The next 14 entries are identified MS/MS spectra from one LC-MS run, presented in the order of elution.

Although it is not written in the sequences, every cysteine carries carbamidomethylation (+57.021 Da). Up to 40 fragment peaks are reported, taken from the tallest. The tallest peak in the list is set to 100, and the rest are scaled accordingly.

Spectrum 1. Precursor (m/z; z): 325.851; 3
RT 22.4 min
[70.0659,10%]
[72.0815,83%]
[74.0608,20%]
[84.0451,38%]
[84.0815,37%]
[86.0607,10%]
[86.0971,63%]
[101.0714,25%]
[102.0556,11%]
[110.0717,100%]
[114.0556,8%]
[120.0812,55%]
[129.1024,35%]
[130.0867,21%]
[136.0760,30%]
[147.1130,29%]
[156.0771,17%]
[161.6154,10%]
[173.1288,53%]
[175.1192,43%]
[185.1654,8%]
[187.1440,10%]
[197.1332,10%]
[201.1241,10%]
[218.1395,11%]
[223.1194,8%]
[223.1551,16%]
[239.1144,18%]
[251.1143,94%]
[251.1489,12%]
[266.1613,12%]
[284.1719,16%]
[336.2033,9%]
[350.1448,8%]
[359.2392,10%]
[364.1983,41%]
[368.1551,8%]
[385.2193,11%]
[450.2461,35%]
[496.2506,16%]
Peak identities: Imm-V (72.0815), y1^2+ (74.0608), Imm-Q-NH3 (84.0451), Imm-K-NH3 (84.0815), a1 (86.0607), Imm-L/I (86.0971), Imm-Q (101.0714), Imm-H (110.0717), b1 (114.0556), y1-H2O (129.1024), y1-NH3 (130.0867), y1 (147.1130), a2 (223.1194), int. HI-CO (223.1551), int. TH (239.1144), b2 (251.1143), int. HI (251.1489), y2-H2O (266.1613), y2 (284.1719), a3 (336.2033), b3 (364.1983), y3 (385.2193), y4-NH3 (496.2506)
Best hit: [Acetyl]-AHIVQTHK
Estimated confidence: high
Other possibilities: none
Elemental formula: C43H70N14O12
Calculated mass: 974.5298 Da
Source protein: Protein F37C4.5 (F37C4.5, O44400)
Location: 2-9
Order taken from the database: V4-Q5

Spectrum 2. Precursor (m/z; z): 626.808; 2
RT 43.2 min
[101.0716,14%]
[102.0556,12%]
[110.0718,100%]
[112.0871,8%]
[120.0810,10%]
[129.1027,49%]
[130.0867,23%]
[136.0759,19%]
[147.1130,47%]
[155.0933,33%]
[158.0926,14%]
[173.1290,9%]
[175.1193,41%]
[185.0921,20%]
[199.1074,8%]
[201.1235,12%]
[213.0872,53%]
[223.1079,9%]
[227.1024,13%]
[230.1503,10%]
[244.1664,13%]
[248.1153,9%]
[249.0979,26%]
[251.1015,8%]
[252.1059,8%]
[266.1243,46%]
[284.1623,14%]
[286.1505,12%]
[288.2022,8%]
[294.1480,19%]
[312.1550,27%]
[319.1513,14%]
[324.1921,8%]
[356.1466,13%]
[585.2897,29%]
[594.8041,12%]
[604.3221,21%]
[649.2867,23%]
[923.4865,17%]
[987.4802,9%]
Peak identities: Imm-Q (101.0716), Imm-E (102.0556), Imm-H (110.0718), y1-H2O (129.1027), y1-NH3 (130.0867), y1 (147.1130), int. PE-CO (199.1074), int. PE (227.1024), y2-CH4SO (230.1503), b2-H2O (248.1153), b2-NH3 (249.0979), b2 (266.1243), y2 (294.1480), b3-H2O (319.1513), int. PEE (356.1466), y5-CH4SO (585.2897), p-CH4SO^2+ (594.8041), b6 (604.3221), y5 (649.2867), y9-CH4SO (923.4865), y9 (987.4802)
Best hit: HQAGPLPEEM[Oxidation]K
Estimated confidence: fairly high
Other possibilities: none
Elemental formula: C53H85N15O18S
Calculated mass: 1251.5918 Da
Source protein: Tyrosine-protein kinase receptor ver-3 (ver-3, Q21038)
Location: 813-823
Order taken from the database: H1-Q2, A3-L6, P7-E9

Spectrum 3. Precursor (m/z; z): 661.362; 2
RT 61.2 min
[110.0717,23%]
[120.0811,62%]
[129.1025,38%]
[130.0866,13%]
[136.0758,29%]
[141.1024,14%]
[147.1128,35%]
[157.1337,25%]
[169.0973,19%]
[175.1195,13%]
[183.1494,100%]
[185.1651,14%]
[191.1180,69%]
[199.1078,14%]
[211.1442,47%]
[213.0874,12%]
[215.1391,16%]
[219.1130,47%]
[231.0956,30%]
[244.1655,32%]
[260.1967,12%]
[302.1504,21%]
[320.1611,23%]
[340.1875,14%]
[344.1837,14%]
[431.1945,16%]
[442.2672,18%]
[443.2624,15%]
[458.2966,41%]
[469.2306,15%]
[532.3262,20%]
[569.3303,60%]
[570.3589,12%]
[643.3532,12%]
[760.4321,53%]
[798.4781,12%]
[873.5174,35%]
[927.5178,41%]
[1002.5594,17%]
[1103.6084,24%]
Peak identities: Imm-F (120.0811), y1-H2O (129.1025), y1-NH3 (130.0866), y1 (147.1128), a2 (191.1180), b2 (219.1130), b3-H2O (302.1504), b3 (320.1611), int. TEL (344.1837), b4-H2O (431.1945), y4 (532.3262), y6 (760.4321), y7 (873.5174), y8 (1002.5594), y9 (1103.6084)
Best hit: AFTELVETQRK
Estimated confidence: high
Other possibilities: none
Elemental formula: C58H96N16O19
Calculated mass: 1320.7038 Da
Source protein: Aldehyde dehydrogenase (alh-4, A0A486WWU7)
Location: 2-12
Order taken from the database: A1-F2, V6-E7, T8-R10

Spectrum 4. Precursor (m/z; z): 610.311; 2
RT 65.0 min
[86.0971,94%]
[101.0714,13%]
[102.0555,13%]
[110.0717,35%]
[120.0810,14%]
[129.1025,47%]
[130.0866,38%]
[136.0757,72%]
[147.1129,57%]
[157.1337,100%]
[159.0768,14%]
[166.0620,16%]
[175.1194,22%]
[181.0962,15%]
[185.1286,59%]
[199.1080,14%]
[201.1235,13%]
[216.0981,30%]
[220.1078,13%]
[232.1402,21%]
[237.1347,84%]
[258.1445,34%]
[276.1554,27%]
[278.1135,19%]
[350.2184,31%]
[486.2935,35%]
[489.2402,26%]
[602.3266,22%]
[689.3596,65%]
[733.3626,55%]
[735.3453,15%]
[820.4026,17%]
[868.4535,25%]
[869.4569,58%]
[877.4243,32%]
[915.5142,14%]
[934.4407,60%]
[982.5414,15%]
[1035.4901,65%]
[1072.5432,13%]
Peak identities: Imm-L/I (86.0971), Imm-Q (101.0714), Imm-E (102.0555), a2 (157.1337), int. TG (159.0768), y1 (175.1194), b2 (185.1286), int. SL (201.1235), int. TGG (216.0981), y2 (232.1402), y4 (489.2402), y5 (602.3266), y6 (689.3596), y7 (820.4026), y8 (877.4243), y9 (934.4407), y10 (1035.4901)
Best hit: ALTGGMSLQEGR
Estimated confidence: high
Other possibilities: none
Elemental formula: C49H86N16O18S
Calculated mass: 1218.6027 Da
Source protein: Proline dehydrogenase 1, mitochondrial (prdh-1, O45228)
Location: 275-286
Order taken from the database: A1-L2, Q9-E10

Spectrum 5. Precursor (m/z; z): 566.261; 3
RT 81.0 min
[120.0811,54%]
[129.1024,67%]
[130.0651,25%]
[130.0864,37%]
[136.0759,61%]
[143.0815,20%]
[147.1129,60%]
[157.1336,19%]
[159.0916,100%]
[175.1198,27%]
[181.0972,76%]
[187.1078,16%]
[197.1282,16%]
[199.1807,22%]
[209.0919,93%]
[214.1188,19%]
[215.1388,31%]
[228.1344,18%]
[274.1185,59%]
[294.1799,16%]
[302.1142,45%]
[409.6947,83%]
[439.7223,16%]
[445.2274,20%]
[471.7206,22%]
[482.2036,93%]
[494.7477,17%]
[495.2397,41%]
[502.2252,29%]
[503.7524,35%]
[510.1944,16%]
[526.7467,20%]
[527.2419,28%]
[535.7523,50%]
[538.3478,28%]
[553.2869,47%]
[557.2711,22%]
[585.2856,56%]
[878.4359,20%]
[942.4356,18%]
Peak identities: Imm-F (120.0811), y1-H2O (129.1024), y1-NH3 (130.0864), y1 (147.1129), Imm-W (159.0916), b2-H2O (209.0919), y2 (294.1799), y7-CH4SO^2+ (439.7223), y7^2+ (471.7206), int. SERE (502.2252), y8-CH4SO^2+ (503.7524), b4-H2O (510.1944), y8-H2O^2+ (526.7467), y8-NH3^2+ (527.2419), y8^2+ (535.7523), y9-CH4SO^2+ (553.2869), y9^2+ (585.2856), y7-CH4SO (878.4359), y7 (942.4356)
Best hit: EPDWVQSEREM[Oxidation]FK
Estimated confidence: fairly high
Other possibilities: none
Elemental formula: C74H109N19O25S
Calculated mass: 1695.7563 Da
Source protein: Reticulocalbin-3 (calu-1, G5EBH7)
Location: 223-235
Order taken from the database: E1-W4, S7-M11

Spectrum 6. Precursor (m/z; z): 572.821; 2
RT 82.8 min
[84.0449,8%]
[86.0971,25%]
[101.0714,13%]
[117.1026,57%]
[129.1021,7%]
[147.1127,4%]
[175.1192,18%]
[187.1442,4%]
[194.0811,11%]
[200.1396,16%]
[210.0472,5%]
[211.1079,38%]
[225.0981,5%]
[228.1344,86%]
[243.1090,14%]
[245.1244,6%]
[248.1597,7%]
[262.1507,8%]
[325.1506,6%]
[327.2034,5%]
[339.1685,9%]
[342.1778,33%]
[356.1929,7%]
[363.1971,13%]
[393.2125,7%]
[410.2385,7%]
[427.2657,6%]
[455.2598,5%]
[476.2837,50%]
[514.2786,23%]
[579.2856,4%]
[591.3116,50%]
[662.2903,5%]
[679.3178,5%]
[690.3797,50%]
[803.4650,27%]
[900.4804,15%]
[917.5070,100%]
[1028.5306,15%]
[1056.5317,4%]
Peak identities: Imm-Q-NH3 (84.0449), Imm-L/I (86.0971), Imm-Q (101.0714), y1 (175.1192), a2 (200.1396), b2-NH3 (211.1079), b2 (228.1344), int. QN (243.1090), y2-NH3 (245.1244), y2 (262.1507), b3-NH3 (325.1506), int. NLV (327.2034), b3 (342.1778), int. QNL (356.1929), y3 (363.1971), a4 (427.2657), b4 (455.2598), y4 (476.2837), y9-H2O^2+ (514.2786), y5 (591.3116), y6 (690.3797), y7 (803.4650), y8-NH3 (900.4804), y8 (917.5070), y9-NH3 (1028.5306)
Best hit: VQNLVDLTSR
Estimated confidence: high
Other possibilities: none
Elemental formula: C48H85N15O17
Calculated mass: 1143.6248 Da
Source protein: Probable dolichyl-diphosphooligosaccharide--protein glycosyltransferase subunit 3 (ZK686.3, P34669)
Location: 27-36
Order taken from the database: V1-Q2

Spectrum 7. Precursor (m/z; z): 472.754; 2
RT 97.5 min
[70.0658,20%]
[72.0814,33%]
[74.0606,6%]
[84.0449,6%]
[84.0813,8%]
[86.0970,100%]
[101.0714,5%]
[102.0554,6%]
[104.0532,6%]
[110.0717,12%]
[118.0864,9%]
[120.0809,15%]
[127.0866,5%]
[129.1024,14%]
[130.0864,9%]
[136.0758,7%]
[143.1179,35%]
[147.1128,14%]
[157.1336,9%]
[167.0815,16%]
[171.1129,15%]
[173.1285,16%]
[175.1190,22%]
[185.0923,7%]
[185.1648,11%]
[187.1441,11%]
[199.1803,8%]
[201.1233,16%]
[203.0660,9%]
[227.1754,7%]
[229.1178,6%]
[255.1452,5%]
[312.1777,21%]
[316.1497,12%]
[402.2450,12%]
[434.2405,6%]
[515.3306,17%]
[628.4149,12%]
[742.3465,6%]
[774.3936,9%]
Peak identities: Imm-P (70.0658), Imm-V (72.0814), Imm-T (74.0606), Imm-K-NH3 (84.0813), y1-H2O (129.1024), y1-NH3 (130.0864), a2 (143.1179), y1 (147.1128), b2 (171.1129), y3 (434.2405), y6 (774.3936)
Best hit: AVGPWTWK
Estimated confidence: fairly high
Other possibilities: none
Elemental formula: C47H65N11O10
Calculated mass: 943.4916 Da
Order taken from the database: A1-V2, G3-W5, T6-W7

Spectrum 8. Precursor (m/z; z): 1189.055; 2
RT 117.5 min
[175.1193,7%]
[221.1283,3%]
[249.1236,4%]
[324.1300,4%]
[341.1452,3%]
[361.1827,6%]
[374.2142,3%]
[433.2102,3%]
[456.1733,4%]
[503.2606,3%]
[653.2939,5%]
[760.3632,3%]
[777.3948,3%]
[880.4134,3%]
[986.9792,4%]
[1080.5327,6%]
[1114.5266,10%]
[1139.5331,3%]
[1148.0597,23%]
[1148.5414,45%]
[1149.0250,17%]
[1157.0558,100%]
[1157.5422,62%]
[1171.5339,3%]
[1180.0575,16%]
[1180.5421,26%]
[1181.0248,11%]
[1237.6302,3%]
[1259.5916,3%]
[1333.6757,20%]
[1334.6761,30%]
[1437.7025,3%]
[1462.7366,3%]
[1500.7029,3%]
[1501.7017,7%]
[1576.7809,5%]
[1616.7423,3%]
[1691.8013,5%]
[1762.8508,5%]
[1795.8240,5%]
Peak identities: y1 (175.1193), b3-CH4SO (341.1452), y3 (374.2142), y4 (503.2606), y6 (760.3632), y16^2+ (986.9792), p-CH4SO^2+ (1157.0558), p-H2O^2+ (1180.0575), p-NH3^2+ (1180.5421), y10 (1259.5916), y12 (1501.7017), y13 (1616.7423)
Best hit: QM[Oxidation]ETVRDLEEQLEQEEQAR
Estimated confidence: fairly high
Other possibilities: none
Elemental formula: C95H157N29O40S
Calculated mass: 2376.0863 Da
Source protein: Myosin-11 (nmy-1, Q20641)
Location: 947-965
Order taken from the database: Q1-E3, T4-R6, L8-E9, E10-E13, Q14-E15, Q17-A18
Apparently also in the isolation window: TFTTYADNQPGVSIQVYEGER (2+, m/z 1188.06): b2 (249.1236), y3 (361.1827), y5 (653.2939), y7 (880.4134), y9 (1080.5327), y12 (1333.6757)

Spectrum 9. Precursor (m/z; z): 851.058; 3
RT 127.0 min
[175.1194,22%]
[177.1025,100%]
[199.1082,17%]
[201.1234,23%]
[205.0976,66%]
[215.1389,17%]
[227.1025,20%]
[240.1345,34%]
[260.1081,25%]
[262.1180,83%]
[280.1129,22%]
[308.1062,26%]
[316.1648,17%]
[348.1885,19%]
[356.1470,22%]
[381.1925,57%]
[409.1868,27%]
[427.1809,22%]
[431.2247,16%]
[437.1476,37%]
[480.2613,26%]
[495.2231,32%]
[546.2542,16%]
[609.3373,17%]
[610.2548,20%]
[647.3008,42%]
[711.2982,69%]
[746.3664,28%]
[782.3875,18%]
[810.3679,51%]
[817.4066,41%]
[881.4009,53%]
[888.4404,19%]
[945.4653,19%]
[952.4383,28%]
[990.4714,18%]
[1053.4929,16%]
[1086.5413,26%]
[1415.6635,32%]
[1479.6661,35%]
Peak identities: a2 (177.1025), int. PE-CO (199.1082), int. VT (201.1234), b2 (205.0976), int. PE (227.1025), int. VC (260.1081), b3 (262.1180), int. CF-CO (280.1129), int. CF (308.1062), y3 (348.1885), int. PEE (356.1470), a4 (381.1925), b4 (409.1868), int. PEEA (427.1809), y4-CH4SO (431.2247), int. CFE (437.1476), y4 (495.2231), y5-CH4SO (546.2542), y5 (610.2548), y6-CH4SO (647.3008), y6 (711.2982), y7-CH4SO (746.3664), y7 (810.3679), y8-CH4SO (817.4066), y8 (881.4009), y9-CH4SO (888.4404), y9 (952.4383), y10 (1053.4929), y14-CH4SO (1415.6635), y14 (1479.6661)
Best hit: GFGFVCFEKPEEATAAVTDM[Oxidation]NSK
Estimated confidence: high
Other possibilities: none
Elemental formula: C111H167N27O38S2
Calculated mass: 2550.1407 Da
Source protein: Polyadenylate-binding protein (pab-2, Q19579)
Location: 384-406
Order taken from the database: G1-F2, V5-K9, P10-A13, N21-K23

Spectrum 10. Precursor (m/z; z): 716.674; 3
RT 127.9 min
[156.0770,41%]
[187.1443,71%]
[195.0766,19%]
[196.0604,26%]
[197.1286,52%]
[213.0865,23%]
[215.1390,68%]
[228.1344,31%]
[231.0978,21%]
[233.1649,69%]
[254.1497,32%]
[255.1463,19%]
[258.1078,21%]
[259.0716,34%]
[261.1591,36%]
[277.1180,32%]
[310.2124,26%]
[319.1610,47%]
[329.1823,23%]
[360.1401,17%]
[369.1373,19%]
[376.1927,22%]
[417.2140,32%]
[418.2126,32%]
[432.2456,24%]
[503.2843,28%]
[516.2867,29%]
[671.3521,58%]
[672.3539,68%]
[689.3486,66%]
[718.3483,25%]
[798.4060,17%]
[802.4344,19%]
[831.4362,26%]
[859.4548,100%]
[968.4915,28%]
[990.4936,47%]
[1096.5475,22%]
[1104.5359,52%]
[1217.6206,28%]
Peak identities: b2-CH4SO (213.0865), b2-H2O (259.0716), y3 (376.1927), y6 (718.3483), y14^2+ (798.4060), y7 (831.4362), y8 (968.4915), y9 (1096.5475)
Best hit: EM[Oxidation]FEGLESIQHLNLDSNR
Estimated confidence: fairly high
Other possibilities: none
Elemental formula: C90H142N26O33S
Calculated mass: 2146.9953 Da
Source protein: Leucine-rich repeat-containing protein let-4 (sym-1, G5EFP4)
Location: 295-312
Order taken from the database: E1-E4, G5-I9, N13-D15, S16-R18

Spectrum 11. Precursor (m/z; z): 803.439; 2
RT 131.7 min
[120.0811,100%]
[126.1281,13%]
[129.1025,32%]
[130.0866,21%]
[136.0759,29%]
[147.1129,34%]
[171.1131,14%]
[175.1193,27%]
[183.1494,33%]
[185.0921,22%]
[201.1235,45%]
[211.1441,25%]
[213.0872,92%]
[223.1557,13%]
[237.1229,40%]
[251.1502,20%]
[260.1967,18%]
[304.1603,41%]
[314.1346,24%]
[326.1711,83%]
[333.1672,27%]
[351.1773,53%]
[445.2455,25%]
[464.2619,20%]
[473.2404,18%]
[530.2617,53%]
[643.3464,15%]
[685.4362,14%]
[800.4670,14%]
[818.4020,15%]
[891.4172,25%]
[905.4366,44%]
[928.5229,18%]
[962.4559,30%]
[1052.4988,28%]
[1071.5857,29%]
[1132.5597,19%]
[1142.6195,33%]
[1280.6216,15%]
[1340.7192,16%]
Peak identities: y1-H2O (129.1025), y1-NH3 (130.0866), y1 (147.1129), b3-H2O (333.1672), b3 (351.1773), b4 (464.2619), y9 (1071.5857), y10 (1142.6195)
Best hit: NVHLAPSWLAQLEK
Estimated confidence: fairly high
Other possibilities: none
Elemental formula: C74H116N20O20
Calculated mass: 1604.8675 Da
Source protein: Dynein heavy chain, cytoplasmic (dhc-1, Q19020)
Location: 4046-4059
Order taken from the database: N1-H3, P6-E13
Apparently also in the isolation window: DIPDLFSGNNSADLK (2+, m/z 803.39): y2 (260.1967), b3 (326.1711), y8 (818.4020), y9 (905.4366), y10 (1052.4988)

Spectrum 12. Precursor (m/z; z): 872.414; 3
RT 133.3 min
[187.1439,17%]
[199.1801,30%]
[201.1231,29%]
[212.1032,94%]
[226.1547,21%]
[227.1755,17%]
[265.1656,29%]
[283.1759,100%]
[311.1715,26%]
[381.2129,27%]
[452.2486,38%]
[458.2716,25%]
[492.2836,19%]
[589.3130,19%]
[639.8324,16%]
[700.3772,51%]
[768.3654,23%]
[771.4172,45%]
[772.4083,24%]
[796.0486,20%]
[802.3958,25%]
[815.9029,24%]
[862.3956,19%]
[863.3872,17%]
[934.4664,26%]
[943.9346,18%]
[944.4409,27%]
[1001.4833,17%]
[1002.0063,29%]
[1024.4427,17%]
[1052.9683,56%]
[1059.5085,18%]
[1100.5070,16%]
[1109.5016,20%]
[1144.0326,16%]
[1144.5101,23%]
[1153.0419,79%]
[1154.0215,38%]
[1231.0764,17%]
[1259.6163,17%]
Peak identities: int. SL (201.1231), b3 (212.1032), a4 (283.1759), b4 (311.1715), y3 (381.2129), y4 (452.2486), y5 (589.3130), y11^2+ (639.8324), y15^2+ (862.3956), y16^2+ (943.9346), y16^2+ M+1 (944.4409), y18^2+ (1052.9683), y19-H2O^2+ (1100.5070), y19^2+ (1109.5016), y20-H2O^2+ (1144.0326), y20-NH3^2+ (1144.5101), y20^2+ (1153.0419), y22^2+ (1231.0764)
Best hit: GPGVSLSMYNTDDSIRDFAHASFK
Estimated confidence: fairly high
Other possibilities: none
Elemental formula: C114H171N31O38S
Calculated mass: 2614.2122 Da
Source protein: Isocitrate dehydrogenase [NADP] (idh-1, H9G2T4)
Location: 198-221
Order taken from the database: G1-P2, S7-M8, N10-D13, S14-A19, S22-K24

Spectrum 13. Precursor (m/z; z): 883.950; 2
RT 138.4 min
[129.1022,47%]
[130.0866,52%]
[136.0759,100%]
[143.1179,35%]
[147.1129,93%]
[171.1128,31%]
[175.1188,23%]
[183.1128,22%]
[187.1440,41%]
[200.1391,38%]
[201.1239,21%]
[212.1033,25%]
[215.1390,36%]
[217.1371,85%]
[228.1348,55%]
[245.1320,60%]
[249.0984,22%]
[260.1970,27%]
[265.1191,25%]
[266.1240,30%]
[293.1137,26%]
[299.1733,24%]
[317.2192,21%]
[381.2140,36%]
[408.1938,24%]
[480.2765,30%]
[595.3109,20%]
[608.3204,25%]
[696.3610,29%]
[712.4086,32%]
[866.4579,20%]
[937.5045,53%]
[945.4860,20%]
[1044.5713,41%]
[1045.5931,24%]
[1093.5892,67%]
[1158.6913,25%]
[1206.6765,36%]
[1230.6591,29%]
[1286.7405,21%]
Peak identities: y1-H2O (129.1022), y1-NH3 (130.0866), Imm-Y (136.0759), y1 (147.1129), a2 (217.1371), b2 (245.1320), b3 (408.1938), y8 (945.4860), y9 (1044.5713), y11 (1230.6591)
Best hit: MLYESVVDNELVEVK
Estimated confidence: fairly high
Other possibilities: none
Elemental formula: C78H127N17O27S
Calculated mass: 1765.8808 Da
Source protein: Delta-like protein (dsl-3, Q95Y10)
Location: 232-246
Order taken from the database: M1-L2, S5-V6, D8-V14

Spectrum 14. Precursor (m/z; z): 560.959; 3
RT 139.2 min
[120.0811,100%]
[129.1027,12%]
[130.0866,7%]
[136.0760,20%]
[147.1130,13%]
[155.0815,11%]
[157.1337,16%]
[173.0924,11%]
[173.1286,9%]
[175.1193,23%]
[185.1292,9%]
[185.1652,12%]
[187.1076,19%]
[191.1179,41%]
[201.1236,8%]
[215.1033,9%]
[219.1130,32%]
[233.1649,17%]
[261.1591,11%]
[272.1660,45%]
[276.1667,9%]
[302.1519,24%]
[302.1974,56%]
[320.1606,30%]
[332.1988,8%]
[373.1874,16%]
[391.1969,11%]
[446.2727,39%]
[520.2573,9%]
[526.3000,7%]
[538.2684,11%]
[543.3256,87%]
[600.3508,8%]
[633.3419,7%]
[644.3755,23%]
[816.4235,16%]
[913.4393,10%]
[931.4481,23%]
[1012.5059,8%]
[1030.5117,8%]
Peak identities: Imm-F (120.0811), int. PG (155.0815), int. TA (173.0924), y1 (175.1193), int. VD-CO (187.1076), a2 (191.1179), int. VD (215.1033), b2 (219.1130), int. FI-CO (233.1649), int. FI (261.1591), y5^2+ (272.1660), y2 (276.1667), b3-H2O (302.1519), b3 (320.1606), int. AFI (332.1988), b4-H2O (373.1874), b4 (391.1969), y4 (446.2727), b5-H2O (520.2573), y5-NH3 (526.3000), b5 (538.2684), y5 (543.3256), b6-H2O (633.3419), y6 (644.3755), y8 (816.4235), y9-H2O (913.4393), y9 (931.4481), y10-H2O (1012.5059), y10 (1030.5117)
Best hit: AFTAFIVDGDTPGITR
Estimated confidence: high
Other possibilities: none
Elemental formula: C76H117N19O24
Calculated mass: 1679.8519 Da
Order taken from the database: A1-F2, G9-D10, G13-I14

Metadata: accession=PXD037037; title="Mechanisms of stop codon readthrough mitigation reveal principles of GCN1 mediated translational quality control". Organisms in this study: Caenorhabditis elegans and Homo sapiens. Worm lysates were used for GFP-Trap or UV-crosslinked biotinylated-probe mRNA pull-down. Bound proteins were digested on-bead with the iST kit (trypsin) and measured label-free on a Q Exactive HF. The proteins had been digested by trypsin. Instrument = Q Exactive HF; fragmentation = HCD.